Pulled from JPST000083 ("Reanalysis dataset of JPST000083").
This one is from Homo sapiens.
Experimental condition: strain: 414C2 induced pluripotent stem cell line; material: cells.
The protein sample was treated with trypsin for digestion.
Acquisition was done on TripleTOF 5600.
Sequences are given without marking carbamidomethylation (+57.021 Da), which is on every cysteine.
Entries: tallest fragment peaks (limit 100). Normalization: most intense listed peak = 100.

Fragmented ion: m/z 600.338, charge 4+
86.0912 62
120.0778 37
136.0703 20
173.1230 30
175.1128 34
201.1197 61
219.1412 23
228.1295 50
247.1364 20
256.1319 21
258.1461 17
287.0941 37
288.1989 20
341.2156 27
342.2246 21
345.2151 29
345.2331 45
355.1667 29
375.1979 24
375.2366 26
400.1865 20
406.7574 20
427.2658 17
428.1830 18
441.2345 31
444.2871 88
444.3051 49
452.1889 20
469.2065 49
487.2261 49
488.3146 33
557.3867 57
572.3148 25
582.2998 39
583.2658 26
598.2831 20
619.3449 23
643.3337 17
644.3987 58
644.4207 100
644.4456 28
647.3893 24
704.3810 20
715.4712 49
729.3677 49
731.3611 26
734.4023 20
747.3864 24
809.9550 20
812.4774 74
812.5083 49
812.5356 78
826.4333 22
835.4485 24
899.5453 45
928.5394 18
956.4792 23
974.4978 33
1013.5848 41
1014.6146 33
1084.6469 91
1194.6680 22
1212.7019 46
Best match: SIDNGIFVQLVQANSPASLVGLR [strong]
Modified residues: none | Molecular formula: C106H176N30O33 | Matched intensity: 40% | Backbone bonds with an ion: 13 of 22 | From protein: Syntenin-1 (SDCBP, O00560) | Protein positions: 131-153 | Order taken from the database: S1-I2, D3-G5, I6-F7, V8-Q9, L10-V11, Q12-A13, P16-A17, L22-R23
Assignments: 288.1989: y2+, 345.2331: y3+, 444.2871: y4+, 557.3867: y5+, 644.3987: y6+, 812.5083: y8+, 406.7574: y8++, 899.5453: y9+, 1013.5848: y10+, 1212.7019: y12+, 201.1197: b2+, 487.2261: b5+, 747.3864: b7+, 974.4978: b9+, 427.2658: y4-NH3+, 1194.6680: y12-H2O+, 469.2065: b5-H2O+, 582.2998: b6-H2O+, 583.2658: b6-NH3+, 729.3677: b7-H2O+, 956.4792: b9-H2O+, 256.1319: internal SPA, 400.1865: internal IDNG